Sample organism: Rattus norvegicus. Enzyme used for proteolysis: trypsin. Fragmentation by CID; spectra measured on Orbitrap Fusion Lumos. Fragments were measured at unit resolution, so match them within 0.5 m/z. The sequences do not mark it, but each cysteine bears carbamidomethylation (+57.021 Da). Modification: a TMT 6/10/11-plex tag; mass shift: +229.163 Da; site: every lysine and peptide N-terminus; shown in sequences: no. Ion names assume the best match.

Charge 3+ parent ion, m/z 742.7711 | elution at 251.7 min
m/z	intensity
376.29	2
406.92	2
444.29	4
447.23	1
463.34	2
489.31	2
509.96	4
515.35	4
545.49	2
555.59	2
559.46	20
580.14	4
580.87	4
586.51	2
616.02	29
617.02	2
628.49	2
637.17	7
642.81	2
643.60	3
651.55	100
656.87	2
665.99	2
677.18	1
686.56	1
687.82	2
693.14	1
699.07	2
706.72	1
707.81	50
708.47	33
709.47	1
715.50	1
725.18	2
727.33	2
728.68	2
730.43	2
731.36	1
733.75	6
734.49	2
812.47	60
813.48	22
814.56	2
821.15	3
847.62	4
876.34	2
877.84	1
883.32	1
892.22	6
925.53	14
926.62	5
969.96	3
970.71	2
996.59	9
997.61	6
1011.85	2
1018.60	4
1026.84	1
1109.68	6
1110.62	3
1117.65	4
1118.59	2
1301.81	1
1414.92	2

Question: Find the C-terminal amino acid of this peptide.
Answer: The residue is arginine (R).

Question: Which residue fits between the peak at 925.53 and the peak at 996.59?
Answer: The spacing of 71.06 matches alanine (A), whose residue mass is 71.04.

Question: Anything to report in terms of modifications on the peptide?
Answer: No, there is none to report.

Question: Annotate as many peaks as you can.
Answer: 444.29 = y(4); 515.35 = y(5) +A; 812.47 = y(8) +PSI; 925.53 = y(9) +L; 996.59 = y(10) +A; 1109.68 = y(11) +L; 1018.60 = b(8); 1117.65 = b(9) +V; 559.46 = b(9)++; 616.02 = b(10)++ +L; 651.55 = b(11)++ +A; 1414.92 = b(12) +L; 707.81 = b(12)++; 892.22 = b(16)++; 969.96 = b(18)++ +GV; 847.62 = b(15)-H2O++; 813.48 = y(8) isotope; 926.62 = y(9) isotope; 997.61 = y(10) isotope; 1110.62 = y(11) isotope; 1118.59 = b(9) isotope

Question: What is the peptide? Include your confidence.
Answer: VAAFDLDGVLALPSIAGVLR
How sure: 99%

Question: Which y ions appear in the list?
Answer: y4, y5, y8, y9, y10 and y11.